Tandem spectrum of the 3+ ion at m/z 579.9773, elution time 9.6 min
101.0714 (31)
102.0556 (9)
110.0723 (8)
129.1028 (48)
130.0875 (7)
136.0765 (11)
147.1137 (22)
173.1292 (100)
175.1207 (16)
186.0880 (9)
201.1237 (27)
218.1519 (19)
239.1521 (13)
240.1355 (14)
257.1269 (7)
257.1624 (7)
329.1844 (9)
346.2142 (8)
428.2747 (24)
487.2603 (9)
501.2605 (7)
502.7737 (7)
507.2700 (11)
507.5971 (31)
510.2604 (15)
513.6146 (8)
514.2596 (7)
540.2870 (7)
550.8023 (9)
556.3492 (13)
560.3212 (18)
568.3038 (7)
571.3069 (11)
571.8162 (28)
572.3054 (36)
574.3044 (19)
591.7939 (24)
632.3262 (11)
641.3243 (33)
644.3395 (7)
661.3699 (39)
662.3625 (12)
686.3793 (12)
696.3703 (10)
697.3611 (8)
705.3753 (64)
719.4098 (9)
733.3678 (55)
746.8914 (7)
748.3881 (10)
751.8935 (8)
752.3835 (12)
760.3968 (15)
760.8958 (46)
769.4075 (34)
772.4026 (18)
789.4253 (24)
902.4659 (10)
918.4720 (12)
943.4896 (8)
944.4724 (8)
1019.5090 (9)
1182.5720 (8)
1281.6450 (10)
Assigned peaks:
- 173.1292: a2+
- 705.3753: y12++
- 129.1028: y1-H2O+
- 760.8958: b13++
- 661.3699: y6+
- 769.4075: y13++
- 641.3243: y11++
- 101.0714: Imm-Q
- 201.1237: b2+
- 591.7939: y10++
- 789.4253: y7+
- 147.1137: y1+
- 574.3044: prec-NH3+++
- 218.1519: y2+
- 772.4026: y7-NH3+
- 560.3212: y5+
- 510.2604: y9++
- 760.3968: y13-H2O++
- 556.3492: b5+
- 752.3835: b13-NH3++
- 918.4720: y8+
- 632.3262: y11-H2O++
- 136.0765: Imm-Y
- 696.3703: b12++
- 1281.6450: y11+
- 102.0556: Imm-E
- 329.1844: b3+
- 1019.5090: y9+
- 719.4098: b6+
- 751.8935: b13-H2O++
- 1182.5720: y10+
- 644.3395: y6-NH3+
- 257.1624: internal-QK
- 501.2605: y9-H2O++
- 130.0875: y1-NH3+
Proposed peptide: SLQKVYTEQTGREAK
Match confidence: 0.99
Molecular formula: C74H124N22O26
Monoisotopic mass: 1736.9057 Da
Mass error: +2.5 ppm
Matched intensity: 65%
Backbone bonds with an ion: 12 of 14
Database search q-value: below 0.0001
Source protein: Beta-Ala-Xaa dipeptidase (DEACI_2857, A0A8S0WPU6)
Stretches of unproven order: S1-L2, G11-R12

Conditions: In terms of species, the sample is from Acididesulfobacillus acetoxydans. Recorded for this sample: strain: DSM 29876; material: cells; medium: anoxic basal medium with glycerol and yeast extract; time: mid-exponential phase; treatment: sulfate as electron acceptor (20 mM sulfate). The peptides result from digestion with trypsin. Mass spectrometer Orbitrap Exploris 480, fragmentation HCD.